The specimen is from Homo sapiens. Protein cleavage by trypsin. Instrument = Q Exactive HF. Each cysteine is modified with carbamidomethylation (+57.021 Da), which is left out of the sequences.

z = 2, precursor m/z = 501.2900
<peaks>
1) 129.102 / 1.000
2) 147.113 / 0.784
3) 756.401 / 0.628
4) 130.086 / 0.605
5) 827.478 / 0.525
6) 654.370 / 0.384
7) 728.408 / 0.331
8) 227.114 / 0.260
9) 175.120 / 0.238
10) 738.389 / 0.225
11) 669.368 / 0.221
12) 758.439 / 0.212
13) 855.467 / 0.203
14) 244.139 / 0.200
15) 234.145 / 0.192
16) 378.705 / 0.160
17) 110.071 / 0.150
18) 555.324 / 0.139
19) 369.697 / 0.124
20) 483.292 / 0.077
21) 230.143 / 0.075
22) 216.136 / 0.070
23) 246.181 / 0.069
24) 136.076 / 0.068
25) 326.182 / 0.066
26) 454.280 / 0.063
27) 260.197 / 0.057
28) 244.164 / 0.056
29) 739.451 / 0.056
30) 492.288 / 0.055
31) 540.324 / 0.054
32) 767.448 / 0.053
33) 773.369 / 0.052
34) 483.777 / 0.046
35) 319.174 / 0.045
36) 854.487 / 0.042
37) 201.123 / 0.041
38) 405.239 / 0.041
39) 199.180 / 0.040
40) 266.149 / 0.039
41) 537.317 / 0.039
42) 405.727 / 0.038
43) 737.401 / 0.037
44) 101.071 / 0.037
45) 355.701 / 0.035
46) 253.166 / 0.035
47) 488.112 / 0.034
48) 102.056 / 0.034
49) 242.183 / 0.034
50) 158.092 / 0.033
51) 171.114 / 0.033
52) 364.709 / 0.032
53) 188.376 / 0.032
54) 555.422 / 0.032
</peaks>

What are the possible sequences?
SRPLTNSVK (99%)

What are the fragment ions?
{"y1-H2O": 129.102, "y1-NH3": 130.086, "y1": 147.113, "b2-NH3": 227.114, "b2": 244.139, "y2": 246.181, "b6-H2O²⁺": 326.182, "b7-H2O²⁺": 369.697, "b7²⁺": 378.705, "b4": 454.280, "precursor-H2O²⁺": 492.288, "b5-H2O": 537.317, "b5": 555.324, "b6": 669.368, "a7": 728.408, "b7-H2O": 738.389, "b7": 756.401, "y7": 758.439, "a8": 827.478, "b8": 855.467}

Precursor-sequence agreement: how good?
The error is -1.1 ppm, given a calculated m/z of 501.2905.

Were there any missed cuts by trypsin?
There are none.

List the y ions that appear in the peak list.
y1, y2 and y7.

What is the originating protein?
Tetratricopeptide repeat protein 19, mitochondrial (TTC19, Q6DKK2), residues 371 to 379.